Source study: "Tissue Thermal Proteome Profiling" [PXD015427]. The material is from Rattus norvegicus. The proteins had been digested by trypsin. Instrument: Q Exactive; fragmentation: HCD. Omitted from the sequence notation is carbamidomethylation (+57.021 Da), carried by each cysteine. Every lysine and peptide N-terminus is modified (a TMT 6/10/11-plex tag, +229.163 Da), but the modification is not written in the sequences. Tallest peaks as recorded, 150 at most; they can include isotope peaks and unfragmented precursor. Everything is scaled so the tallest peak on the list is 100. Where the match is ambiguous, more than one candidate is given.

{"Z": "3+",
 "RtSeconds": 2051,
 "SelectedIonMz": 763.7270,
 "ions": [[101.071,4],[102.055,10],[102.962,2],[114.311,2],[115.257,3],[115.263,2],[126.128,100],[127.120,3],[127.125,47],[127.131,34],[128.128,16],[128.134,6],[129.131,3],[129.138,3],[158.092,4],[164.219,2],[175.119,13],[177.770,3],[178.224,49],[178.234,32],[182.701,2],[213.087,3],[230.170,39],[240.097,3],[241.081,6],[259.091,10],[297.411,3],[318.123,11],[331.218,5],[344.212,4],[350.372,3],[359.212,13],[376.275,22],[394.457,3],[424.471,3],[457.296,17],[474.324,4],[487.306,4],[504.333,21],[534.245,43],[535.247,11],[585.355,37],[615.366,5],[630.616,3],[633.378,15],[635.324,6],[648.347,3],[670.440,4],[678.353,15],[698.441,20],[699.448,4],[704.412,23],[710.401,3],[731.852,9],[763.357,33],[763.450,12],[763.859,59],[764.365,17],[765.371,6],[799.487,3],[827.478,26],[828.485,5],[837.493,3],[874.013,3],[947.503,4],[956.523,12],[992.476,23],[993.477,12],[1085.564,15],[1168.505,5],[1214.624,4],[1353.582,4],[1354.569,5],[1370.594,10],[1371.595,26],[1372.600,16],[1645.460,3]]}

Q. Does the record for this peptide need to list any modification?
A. No, there is none to report.

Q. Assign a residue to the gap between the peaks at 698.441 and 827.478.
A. With a residue mass of 129.043, glutamate (E) matches the gap of 129.037.

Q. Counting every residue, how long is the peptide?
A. Residues: 15.

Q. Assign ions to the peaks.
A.
* 376.28 = y_1 +K
* 504.33 = y_2 +Q
* 633.38 = y_3 +E
* 704.41 = y_4 +A
* 947.50 = y_6 +NE
* 731.85 = y_10^2
* 344.21 = b_1 +N
* 457.30 = b_2 +L
* 585.36 = b_3 +Q
* 698.44 = b_4 +L
* 827.48 = b_5 +E
* 956.52 = b_6 +E
* 1085.56 = b_7 +E
* 487.31 = y_2-NH3
* 615.37 = y_3-H2O
* 670.44 = a_4
* 799.49 = a_5
* 101.07 = imm. Q
* 102.06 = imm. E
* 230.17 = intact tag
* 126.13 = reporter ion
* 127.12 = reporter ion
* 127.13 = reporter ion
* 127.13 = reporter ion
* 128.13 = reporter ion
* 128.13 = reporter ion
* 129.13 = reporter ion
* 129.14 = reporter ion
* 699.45 = b_4 M+1
* 828.49 = b_5 M+1

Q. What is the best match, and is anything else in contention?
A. NLQLEEEEQNEAEQK
Confidence: 99%

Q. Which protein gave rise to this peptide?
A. Negative regulator of ubiquitin-like proteins 1 (Nub1, A0ABK0LZ87), residues 176 to 190.

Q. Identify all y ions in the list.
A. y1, y2, y3, y4, y6 and y10.